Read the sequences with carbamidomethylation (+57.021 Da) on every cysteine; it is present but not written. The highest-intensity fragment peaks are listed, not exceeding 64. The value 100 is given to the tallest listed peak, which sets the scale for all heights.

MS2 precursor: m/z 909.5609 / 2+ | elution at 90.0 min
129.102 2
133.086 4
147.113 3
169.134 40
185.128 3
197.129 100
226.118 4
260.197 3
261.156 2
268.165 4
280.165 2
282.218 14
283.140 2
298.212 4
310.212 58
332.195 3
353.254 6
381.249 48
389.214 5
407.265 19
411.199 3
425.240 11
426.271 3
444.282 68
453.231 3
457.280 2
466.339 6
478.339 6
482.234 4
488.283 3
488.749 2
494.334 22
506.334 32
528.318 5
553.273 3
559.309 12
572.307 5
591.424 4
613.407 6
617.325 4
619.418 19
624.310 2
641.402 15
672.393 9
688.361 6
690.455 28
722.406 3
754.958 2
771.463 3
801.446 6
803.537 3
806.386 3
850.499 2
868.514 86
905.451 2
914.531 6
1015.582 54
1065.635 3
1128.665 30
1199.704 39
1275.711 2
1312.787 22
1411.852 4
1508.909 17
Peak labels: y1-H2O = 129.102 | y1 = 147.113 | a2 = 169.134 | int. IA = 185.128 | b2 = 197.129 | y2 = 260.197 | int. GIP = 268.165 | a3 = 282.218 | int. IAL = 298.212 | b3 = 310.212 | int. ALF = 332.195 | int. PVIA = 381.249 | b4 = 407.265 | int. PVID = 425.240 | y4-H2O = 426.271 | y4 = 444.282 | int. LFPV = 457.280 | a5 = 478.339 | int. PVIAL = 494.334 | b5 = 506.334 | y5 = 559.309 | a6 = 591.424 | b6 = 619.418 | int. PVIALF = 641.402 | y6 = 672.393 | b7 = 690.455 | y14^2 = 754.958 | y7 = 771.463 | b8 = 803.537 | y8-H2O = 850.499 | y8 = 868.514 | y9 = 1015.582 | y10 = 1128.665 | y11 = 1199.704 | y12 = 1312.787 | y13 = 1411.852 | y14 = 1508.909
Sequence: (+26.02)-LGIPVIALFPVIDPSLK
Assignment confidence: possible
Other contenders: (+26.02)-LGIPVLALFPVIDPSLK, possible
Mass alone cannot separate the I and L versions.
Precursor neutral mass: 1817.107 Da

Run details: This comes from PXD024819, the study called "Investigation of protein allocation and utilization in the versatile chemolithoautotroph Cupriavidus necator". Sample: Cupriavidus necator H16. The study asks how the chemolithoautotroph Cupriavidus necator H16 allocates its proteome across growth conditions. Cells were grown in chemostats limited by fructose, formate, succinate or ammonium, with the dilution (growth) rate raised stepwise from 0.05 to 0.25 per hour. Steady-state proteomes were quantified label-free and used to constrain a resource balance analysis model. Recorded for this sample: strain: H16 (DSM 428); genome: GCA_000009285.2; material: whole cells; setting: chemostat steady state; medium: minimal medium, ammonium limitation (fructose carbon source); dilution rate: 0.20 per hour. The sample was digested using trypsin. Fragmentation: HCD; instrument: Q Exactive HF.